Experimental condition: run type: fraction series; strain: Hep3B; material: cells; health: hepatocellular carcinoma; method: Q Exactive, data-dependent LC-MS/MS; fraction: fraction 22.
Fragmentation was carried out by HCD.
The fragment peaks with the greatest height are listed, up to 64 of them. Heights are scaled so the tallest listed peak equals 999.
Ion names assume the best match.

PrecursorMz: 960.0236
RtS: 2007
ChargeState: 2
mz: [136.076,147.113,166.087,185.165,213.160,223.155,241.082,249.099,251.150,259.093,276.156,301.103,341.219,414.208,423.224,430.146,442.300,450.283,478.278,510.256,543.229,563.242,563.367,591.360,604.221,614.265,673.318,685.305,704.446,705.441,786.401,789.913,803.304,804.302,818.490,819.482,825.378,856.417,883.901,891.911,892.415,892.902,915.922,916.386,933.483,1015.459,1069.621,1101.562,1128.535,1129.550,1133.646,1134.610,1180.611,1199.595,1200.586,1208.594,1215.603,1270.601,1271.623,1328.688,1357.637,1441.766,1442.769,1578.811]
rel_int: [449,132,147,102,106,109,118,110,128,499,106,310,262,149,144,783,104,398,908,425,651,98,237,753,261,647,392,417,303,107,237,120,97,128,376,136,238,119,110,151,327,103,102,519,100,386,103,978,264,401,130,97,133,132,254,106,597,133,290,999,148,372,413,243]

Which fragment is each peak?
136.076 [imm(Y)] | 147.113 [y1+] | 185.165 [a2+] | 213.160 [b2+] | 223.155 [int. HI-CO] | 251.150 [int. HI] | 276.156 [y2+] | 341.219 [b3+] | 423.224 [y3+] | 450.283 [a4+] | 478.278 [b4+] | 510.256 [y4+] | 563.367 [a5+] | 591.360 [b5+] | 673.318 [y5+] | 704.446 [b6+] | 786.401 [y6+] | 789.913 [y13++] | 818.490 [b7+] | 1101.562 [y9+] | 1133.646 [b10+] | 1215.603 [y10+] | 1328.688 [y11+] | 1441.766 [y12+] | 1442.769 [y12+ M+1]

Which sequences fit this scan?
#1 VLQHILNPAFLYSFEK	0.99

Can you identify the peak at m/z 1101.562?
m/z 1101.562 corresponds to y9+, i.e. the last 9 residues (PAFLYSFEK), charge 1+.

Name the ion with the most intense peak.
That peak, m/z 1328.688, is y11+: the last 11 residues (LNPAFLYSFEK), charge 1+.

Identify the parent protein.
Transformation/transcription domain-associated protein (TRRAP, Q9Y4A5), residues 1772 to 1787.